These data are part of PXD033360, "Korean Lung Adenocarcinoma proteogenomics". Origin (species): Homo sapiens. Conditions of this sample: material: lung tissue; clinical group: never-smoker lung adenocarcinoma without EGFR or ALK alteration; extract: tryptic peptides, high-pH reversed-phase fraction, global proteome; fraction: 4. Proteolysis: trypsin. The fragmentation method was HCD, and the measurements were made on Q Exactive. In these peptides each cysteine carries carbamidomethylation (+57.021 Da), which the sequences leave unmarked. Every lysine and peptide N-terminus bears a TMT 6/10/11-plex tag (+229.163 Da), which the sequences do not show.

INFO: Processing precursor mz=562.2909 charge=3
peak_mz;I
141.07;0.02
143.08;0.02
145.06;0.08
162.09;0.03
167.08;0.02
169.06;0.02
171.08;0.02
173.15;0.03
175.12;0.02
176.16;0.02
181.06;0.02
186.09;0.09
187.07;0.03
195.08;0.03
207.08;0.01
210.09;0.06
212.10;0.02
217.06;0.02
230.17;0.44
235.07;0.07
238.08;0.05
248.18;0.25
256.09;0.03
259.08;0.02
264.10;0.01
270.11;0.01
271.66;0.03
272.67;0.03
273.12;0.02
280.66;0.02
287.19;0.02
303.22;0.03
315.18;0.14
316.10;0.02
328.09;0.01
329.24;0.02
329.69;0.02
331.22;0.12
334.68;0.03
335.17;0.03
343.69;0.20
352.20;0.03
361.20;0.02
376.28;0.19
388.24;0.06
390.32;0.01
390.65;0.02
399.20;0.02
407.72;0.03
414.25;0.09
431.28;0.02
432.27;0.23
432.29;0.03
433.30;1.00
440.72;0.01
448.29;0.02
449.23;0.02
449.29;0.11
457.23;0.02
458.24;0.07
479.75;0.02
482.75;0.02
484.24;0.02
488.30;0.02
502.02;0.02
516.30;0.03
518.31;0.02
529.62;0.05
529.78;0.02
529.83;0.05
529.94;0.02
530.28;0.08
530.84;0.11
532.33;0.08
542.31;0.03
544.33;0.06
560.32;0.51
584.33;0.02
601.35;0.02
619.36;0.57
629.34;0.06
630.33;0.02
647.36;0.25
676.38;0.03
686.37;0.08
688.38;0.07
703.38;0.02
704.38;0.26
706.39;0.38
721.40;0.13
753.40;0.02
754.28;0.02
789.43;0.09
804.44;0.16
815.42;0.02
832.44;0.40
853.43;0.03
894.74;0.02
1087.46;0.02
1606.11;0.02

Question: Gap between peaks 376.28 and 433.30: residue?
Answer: Subtraction gives 57.02, which matches the residue mass of glycine (G) (57.02).

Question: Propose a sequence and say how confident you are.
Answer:
  TTQSGQM(ox)SGEGK, confident, 99%

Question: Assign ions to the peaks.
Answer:
376.28 → y1 +K
433.30 → y2 +G
619.36 → y4 +GE
706.39 → y5 +S
853.43 → y6 +M(ox)
331.22 → b1 +T
432.27 → b2 +T
560.32 → b3 +Q
647.36 → b4 +S
704.38 → b5 +G
832.44 → b6 +Q
544.33 → y3-18
272.67 → y3-18^2+
601.35 → y4-18
688.38 → y5-18
789.43 → y6-64
414.25 → b2-18
542.31 → b3-18
629.34 → b4-18
630.33 → b4-17
686.37 → b5-18
303.22 → a1
532.33 → a3
676.38 → a5
804.44 → a6
145.06 → internal-SG
169.06 → internal-GE-18
186.09 → internal-GQ
187.07 → internal-GE
207.08 → internal-M(ox)S-28
217.06 → internal-M(ox)S-18
235.07 → internal-M(ox)S
273.12 → internal-QSG
230.17 → intact tag

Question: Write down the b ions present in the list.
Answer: b1, b2, b3, b4, b5 and b6.

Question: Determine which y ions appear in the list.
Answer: y1, y2, y4, y5 and y6.

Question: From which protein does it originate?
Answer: Cleavage and polyadenylation specificity factor subunit 6 (CPSF6, Q16630), residues 174 to 185.

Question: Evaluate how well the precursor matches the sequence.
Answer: Calculated m/z: 562.2907; error: +0.3 ppm.